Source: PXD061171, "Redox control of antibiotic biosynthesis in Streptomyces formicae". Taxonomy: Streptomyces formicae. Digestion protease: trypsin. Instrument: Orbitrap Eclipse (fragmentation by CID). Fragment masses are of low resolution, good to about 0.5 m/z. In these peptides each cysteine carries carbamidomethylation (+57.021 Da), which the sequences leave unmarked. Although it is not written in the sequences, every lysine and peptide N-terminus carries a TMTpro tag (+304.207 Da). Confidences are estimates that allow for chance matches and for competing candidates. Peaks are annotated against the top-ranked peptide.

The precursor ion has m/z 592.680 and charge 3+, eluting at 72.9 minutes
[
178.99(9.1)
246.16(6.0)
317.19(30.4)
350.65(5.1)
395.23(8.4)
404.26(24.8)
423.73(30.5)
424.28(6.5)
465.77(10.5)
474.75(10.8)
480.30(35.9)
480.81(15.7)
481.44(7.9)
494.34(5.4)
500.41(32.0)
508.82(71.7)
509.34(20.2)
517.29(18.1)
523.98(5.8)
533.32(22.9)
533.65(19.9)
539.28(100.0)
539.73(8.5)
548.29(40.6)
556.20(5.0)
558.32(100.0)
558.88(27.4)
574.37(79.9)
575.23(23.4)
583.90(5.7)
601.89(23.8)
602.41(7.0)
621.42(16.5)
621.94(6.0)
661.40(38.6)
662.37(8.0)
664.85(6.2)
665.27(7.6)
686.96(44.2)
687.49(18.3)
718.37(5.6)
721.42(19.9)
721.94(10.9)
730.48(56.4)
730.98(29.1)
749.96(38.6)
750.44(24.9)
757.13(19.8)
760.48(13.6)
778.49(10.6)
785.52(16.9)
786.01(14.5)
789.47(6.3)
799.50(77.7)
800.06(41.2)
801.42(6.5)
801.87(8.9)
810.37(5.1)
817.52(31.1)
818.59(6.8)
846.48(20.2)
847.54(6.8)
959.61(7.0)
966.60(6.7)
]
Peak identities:
* 246.16 = y2
* 317.19 = y3
* 404.26 = y4
* 517.29 = y5
* 574.37 = y6
* 661.40 = y7
* 760.48 = y8
* 817.52 = y9
* 465.77 = y10^2
* 494.34 = y11^2
* 718.37 = b4
* 789.47 = b5
* 395.23 = b5^2
* 846.48 = b6
* 959.61 = b7
* 508.82 = b8^2
* 558.32 = b9^2
* 601.89 = b10^2
* 686.96 = b12^2
* 730.48 = b13^2
* 801.87 = b15^2
* 721.42 = b13-H2O^2
* 757.13 = b14-H2O^2
* 575.23 = y6 M+1
* 662.37 = y7 M+1
* 818.59 = y9 M+1
* 847.54 = b6 M+1
ID: NVTVAGLGVSGISAAR
Reliability: 99%
Molecular formula: C70[13C]7H135N21[15N]2O24
Calculated monoisotopic mass: 1775.0226 Da
Bonds covered: 12 of 15
Protein: UDP-N-acetylmuramoylalanine--D-glutamate ligase (murD, A0A291Q6L4)